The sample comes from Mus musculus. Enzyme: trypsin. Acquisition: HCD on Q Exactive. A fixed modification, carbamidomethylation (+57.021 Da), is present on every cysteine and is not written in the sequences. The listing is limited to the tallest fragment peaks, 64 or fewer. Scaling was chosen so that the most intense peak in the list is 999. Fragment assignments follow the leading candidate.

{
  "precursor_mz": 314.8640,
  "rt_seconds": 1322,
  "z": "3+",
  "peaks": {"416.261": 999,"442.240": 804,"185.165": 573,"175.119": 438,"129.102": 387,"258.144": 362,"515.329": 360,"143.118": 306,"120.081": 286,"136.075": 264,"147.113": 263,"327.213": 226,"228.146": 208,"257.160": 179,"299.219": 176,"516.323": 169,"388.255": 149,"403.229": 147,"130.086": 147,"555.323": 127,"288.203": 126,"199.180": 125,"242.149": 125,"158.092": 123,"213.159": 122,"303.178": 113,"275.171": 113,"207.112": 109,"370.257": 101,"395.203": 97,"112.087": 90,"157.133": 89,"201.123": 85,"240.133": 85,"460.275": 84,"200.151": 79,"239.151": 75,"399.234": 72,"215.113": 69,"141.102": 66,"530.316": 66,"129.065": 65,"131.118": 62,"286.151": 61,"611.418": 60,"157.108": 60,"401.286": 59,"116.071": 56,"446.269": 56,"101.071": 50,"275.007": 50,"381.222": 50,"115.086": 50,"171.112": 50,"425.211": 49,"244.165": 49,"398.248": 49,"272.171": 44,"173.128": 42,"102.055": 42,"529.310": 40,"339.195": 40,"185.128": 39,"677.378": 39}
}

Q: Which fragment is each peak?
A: 101.071 imm Q | 112.087 imm R-17 | 129.102 y1-18 | 130.086 y1-17 | 147.113 y1 | 200.151 a2 | 228.146 b2 | 239.151 y6(3+) | 257.160 y2-18 | 258.144 y2-17 | 275.171 y2 | 299.219 a3 | 327.213 b3 | 388.255 y3 | 425.211 b4-17 | 442.240 b4 | 555.323 b5

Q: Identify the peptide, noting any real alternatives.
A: RAVDLIQK
Match confidence: 0.99
Lower-ranked matches: none in contention